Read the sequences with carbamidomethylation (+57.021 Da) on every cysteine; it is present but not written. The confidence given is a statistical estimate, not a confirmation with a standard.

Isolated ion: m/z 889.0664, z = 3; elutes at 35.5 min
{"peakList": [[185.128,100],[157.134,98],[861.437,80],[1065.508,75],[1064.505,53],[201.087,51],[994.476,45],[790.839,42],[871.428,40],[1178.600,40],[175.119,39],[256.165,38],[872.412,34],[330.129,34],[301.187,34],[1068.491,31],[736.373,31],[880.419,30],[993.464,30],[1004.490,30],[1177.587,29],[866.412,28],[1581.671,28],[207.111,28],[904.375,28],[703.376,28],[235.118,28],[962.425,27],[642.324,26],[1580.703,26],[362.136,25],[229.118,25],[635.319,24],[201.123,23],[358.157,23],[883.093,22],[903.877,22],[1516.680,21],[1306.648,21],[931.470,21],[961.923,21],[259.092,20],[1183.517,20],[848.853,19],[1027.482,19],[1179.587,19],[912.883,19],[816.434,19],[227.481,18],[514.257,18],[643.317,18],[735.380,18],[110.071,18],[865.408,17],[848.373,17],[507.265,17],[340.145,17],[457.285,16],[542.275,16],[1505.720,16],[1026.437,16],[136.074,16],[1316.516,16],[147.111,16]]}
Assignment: ALAEEVEVQDGPNEDGEM(ox)FMRPGK with an M+1 precursor
Confidence in the match: 85%
Other contenders: none
Modified residues: oxidation on M18
Molecular formula: C111H174N30O42S2
Cleavages seen: 12 of 23
From protein: Cytochrome c1, heme protein, mitochondrial (CYC1, P00125)
Residues: 147-170
Taxon: Bos taurus
Neutral mass: 2664.177 Da (M+1 peak)
Order not shown by the fragments: A1-L2, V8-Q9, G11-E14, G16-M20, P22-G23
Marked peaks:
147.111 → y1+
157.134 → a2+
185.128 → b2+
256.165 → b3+
301.187 → y3+
330.129 → int(AEE)
358.157 → int(EEV)
457.285 → y4+
514.257 → b5+
790.839 → y14++
848.373 → y15++
865.408 → y7-NH3+
866.412 → y7-NH3+ M+1
903.877 → y16-NH3++
904.375 → y16-NH3++ M+1
961.923 → y17++
962.425 → y17++ M+1
993.464 → y8-H2O+
994.476 → y8-H2O+ M+1
1004.490 → y9-CH4SO+
1026.437 → y18++
1068.491 → y9+
1183.517 → y10+
1516.680 → y14-CH4SO+
1580.703 → y14+

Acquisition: The specimen is from Bos taurus. Conditions of this sample: strain: Holstein; material: rumen epithelium. Protease: trypsin. Instrument: Q Exactive HF (fragmentation by HCD).